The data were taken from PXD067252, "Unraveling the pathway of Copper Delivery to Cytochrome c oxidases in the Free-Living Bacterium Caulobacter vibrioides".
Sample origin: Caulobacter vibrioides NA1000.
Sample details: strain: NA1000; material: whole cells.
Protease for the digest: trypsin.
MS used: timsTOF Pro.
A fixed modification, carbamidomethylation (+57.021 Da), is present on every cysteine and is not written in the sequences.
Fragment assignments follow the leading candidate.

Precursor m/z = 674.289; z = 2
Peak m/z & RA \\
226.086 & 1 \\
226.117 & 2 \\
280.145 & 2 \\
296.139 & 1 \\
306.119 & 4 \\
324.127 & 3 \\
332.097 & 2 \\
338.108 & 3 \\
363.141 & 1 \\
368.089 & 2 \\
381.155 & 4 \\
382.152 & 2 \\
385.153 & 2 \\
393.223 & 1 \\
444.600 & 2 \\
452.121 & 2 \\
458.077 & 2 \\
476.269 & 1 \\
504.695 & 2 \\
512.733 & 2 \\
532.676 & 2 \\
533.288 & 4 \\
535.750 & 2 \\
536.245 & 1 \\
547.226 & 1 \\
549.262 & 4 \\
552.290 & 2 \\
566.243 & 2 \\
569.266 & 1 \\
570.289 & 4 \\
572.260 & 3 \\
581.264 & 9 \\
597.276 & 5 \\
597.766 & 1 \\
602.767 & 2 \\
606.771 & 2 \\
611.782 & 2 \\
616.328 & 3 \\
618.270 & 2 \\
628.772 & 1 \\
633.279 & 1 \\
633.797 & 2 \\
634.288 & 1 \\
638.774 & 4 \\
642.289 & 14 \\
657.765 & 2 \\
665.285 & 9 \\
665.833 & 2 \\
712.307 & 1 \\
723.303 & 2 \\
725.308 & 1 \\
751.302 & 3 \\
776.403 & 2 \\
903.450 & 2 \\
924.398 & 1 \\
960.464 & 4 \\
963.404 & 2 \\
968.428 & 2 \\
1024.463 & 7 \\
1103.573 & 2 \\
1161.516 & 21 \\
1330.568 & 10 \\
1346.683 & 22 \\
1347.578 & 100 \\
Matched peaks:
393.22  y3
597.28  y5
712.31  y6
1024.46  y10
512.73  y10^2
1161.52  y11
581.26  y11^2
638.77  y12^2
324.13  b3
381.16  b4
751.30  b8
533.29  y5-64
549.26  y11-64^2
572.26  y11-18^2
606.77  y12-64^2
306.12  b3-18
363.14  b4-18
547.23  b6-18
618.27  b7-18
504.70  b11-18^2
296.14  a3
723.30  a8
642.29  precursor-64^2
665.29  precursor-18^2
1347.58  precursor
Suggested sequence: ADHGPSAN(deam)GM(ox)AFR 99%
Mods: deamidation on N8 and oxidation on M10 | Chemical formula: C55H82N18O20S | Monoisotopic mass: 1346.5673 Da | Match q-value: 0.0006